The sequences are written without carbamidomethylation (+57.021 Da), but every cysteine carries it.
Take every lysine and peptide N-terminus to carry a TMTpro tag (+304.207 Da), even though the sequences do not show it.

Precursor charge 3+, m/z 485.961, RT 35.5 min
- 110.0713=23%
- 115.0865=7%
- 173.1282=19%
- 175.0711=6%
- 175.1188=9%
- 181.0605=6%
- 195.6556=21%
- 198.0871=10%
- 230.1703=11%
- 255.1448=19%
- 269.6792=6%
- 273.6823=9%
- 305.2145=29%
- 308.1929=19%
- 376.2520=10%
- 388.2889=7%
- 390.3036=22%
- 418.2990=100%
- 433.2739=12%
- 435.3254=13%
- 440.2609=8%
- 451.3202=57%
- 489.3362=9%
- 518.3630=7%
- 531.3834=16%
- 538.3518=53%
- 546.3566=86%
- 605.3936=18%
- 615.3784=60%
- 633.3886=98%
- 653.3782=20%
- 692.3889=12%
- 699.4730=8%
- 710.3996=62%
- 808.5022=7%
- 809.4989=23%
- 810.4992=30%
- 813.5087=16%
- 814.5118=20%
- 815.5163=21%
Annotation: y1 = 451.32, y2 = 538.35, y2 2+ = 269.68, y3 = 653.38, y4 = 710.40, b1 = 418.30, b2 = 546.36, b3 = 633.39, y4-H2O = 692.39, b3-H2O = 615.38, a1 = 390.30, a2 = 518.36, a3 = 605.39, tag ion = 305.21
Hits:
* IQSLGDSK (0.99)
Mods: only the fixed ones
Molecular formula: C51[13C]14H112N12[15N]4O20
Monoisotopic mass: 1454.8590 Da
Backbone bonds with an ion: 7 of 7
Protein match: Alanine--tRNA ligase, cytoplasmic (AARS1, P49588)
Location: 397-404
Residues the ladder does not order: none

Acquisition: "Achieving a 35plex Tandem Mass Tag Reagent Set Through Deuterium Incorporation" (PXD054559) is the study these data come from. Origin (species): Homo sapiens. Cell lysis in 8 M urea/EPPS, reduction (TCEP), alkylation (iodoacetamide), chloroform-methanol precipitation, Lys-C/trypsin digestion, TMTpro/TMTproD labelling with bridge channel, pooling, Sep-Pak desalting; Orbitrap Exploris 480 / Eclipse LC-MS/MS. Sample conditions: material: cells. Digestion was done with trypsin. Peptide fragmentation: HCD.